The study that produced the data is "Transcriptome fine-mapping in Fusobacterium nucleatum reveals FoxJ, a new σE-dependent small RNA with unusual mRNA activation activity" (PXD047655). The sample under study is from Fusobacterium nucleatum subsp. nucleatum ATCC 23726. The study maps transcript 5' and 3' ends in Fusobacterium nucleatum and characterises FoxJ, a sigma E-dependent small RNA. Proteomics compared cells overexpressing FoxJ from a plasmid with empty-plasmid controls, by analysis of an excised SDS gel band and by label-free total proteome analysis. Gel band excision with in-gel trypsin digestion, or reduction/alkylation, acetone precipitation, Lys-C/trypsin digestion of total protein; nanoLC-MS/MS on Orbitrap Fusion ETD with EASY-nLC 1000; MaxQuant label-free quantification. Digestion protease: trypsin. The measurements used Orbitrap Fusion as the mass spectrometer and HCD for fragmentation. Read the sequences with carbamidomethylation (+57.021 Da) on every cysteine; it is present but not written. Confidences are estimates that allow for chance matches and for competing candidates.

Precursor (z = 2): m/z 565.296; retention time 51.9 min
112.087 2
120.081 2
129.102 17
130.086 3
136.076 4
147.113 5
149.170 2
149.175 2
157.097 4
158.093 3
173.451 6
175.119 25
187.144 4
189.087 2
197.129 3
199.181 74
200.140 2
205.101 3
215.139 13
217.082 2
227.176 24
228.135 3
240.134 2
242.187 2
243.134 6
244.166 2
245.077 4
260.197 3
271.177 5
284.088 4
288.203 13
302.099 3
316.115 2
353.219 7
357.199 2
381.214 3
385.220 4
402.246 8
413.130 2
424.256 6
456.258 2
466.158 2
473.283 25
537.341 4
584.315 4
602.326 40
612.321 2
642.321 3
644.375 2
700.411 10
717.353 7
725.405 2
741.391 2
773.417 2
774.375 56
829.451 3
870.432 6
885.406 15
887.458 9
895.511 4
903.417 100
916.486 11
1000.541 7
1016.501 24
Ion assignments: 175.119 (y1 +R) | 288.203 (y2 +I) | 402.246 (y3 +N) | 473.283 (y4 +A) | 602.326 (y5 +E) | 717.353 (y6 +D) | 774.375 (y7 +G) | 903.417 (y8 +E) | 1016.501 (y9 +L) | 227.176 (b2 +IL) | 158.093 (y1-NH3) | 271.177 (y2-NH3) | 385.220 (y3-NH3) | 456.258 (y4-NH3) | 584.315 (y5-H2O) | 885.406 (y8-H2O) | 199.181 (a2) | 200.140 (internal NI-CO) | 215.139 (internal LE-CO) | 217.082 (internal DE-CO) | 228.135 (internal NI) | 243.134 (internal LE) | 245.077 (internal DE) | 284.088 (internal EGD-H2O) | 302.099 (internal EGD) | 316.115 (internal DEA) | 112.087 (imm. R-NH3)
Sequence: ILEGDEANIR, 0.99
Mods: none
Monoisotopic mass: 1128.5775 Da
Intensity explained: 75%
Bond coverage: 9 of 9
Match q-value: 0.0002
Protein's organism: Fusobacterium nucleatum
Neutral mass: 1128.577 Da